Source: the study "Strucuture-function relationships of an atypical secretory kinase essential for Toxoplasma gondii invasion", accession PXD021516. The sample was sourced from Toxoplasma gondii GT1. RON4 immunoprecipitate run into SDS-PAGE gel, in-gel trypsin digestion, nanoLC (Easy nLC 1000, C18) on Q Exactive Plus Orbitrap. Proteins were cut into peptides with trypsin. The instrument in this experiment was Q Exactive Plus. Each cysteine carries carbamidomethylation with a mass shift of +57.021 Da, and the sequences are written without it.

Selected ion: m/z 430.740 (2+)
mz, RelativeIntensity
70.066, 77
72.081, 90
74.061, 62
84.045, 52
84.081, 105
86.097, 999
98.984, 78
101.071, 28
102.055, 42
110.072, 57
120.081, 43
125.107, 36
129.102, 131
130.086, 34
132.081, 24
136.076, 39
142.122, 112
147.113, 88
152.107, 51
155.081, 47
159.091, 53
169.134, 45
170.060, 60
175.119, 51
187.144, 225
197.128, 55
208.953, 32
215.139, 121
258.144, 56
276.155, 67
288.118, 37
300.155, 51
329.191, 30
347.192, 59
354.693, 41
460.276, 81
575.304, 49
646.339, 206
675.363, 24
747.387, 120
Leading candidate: LTADLAEK (confidence 0.99)
Modified residues: none; Elemental formula: C37H65N9O14; Monoisotopic mass: 859.4651 Da; Bond coverage: 7 of 7; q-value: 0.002; Protein match: Putative TCP-1 chaperonin (TGGT1_318410, A0A125YLR7); Taxon: Toxoplasma gondii; Observed mass: 859.465 Da
Peak annotations:
- 74.061: imm. T
- 84.045: imm. E-H2O
- 84.081: imm. K-NH3
- 86.097: imm. L/I
- 102.055: imm. E
- 129.102: y1-H2O
- 130.086: y1-NH3
- 147.113: y1
- 187.144: a2
- 197.128: b2-H2O
- 215.139: b2
- 258.144: y2-H2O
- 276.155: y2
- 288.118: internal TAD
- 300.155: internal ADL
- 347.192: y3
- 460.276: y4
- 575.304: y5
- 646.339: y6
- 747.387: y7